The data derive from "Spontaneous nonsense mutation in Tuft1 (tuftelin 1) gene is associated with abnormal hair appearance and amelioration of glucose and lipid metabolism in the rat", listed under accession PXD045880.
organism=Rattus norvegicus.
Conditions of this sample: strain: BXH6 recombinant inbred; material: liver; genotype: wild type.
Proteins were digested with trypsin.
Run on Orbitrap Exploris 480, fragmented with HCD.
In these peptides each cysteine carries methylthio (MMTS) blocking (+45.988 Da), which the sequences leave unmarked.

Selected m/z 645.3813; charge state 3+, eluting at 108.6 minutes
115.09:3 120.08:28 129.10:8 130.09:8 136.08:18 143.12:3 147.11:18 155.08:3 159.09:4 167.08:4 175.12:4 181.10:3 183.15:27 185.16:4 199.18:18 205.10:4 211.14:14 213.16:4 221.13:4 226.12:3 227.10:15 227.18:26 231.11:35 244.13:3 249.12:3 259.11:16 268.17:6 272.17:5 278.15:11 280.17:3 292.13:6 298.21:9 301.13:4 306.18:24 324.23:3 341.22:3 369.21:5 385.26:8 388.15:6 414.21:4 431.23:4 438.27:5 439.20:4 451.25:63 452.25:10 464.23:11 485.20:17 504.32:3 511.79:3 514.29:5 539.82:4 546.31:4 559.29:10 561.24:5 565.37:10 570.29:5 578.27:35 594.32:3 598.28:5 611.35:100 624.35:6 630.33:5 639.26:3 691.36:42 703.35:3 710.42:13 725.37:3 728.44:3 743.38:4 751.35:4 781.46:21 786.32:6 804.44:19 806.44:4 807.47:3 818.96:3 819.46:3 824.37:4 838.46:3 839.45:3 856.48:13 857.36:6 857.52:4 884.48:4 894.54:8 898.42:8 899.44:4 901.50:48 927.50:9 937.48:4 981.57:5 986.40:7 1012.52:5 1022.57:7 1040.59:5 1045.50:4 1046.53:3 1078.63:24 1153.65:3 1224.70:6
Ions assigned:
136.08: immonium Y
175.12: y1
199.18: a2
226.12: internal-APG
227.18: b2
268.17: internal-PGI
272.17: y2
298.21: b3
306.18: y5++
369.21: internal-PSLA
385.26: y3
431.23: internal-PGIY
514.29: y4
539.82: y10++
546.31: y15+++
559.29: internal-PGIYQ
565.37: b6
594.32: y5-NH3
611.35: y5
710.42: y6
728.44: b7
781.46: y7
818.96: y15++
819.46: y15++ 13C
856.48: b8
894.54: y8
981.57: y9
1022.57: b10-H2O
1040.59: b10
1078.63: y10
1153.65: b11
1224.70: b12
Leading candidate: LLAPGIYQPSLAVPELPR, probability 90%
Elemental formula: C91H148N22O24 | Order not shown by the fragments: P4-I6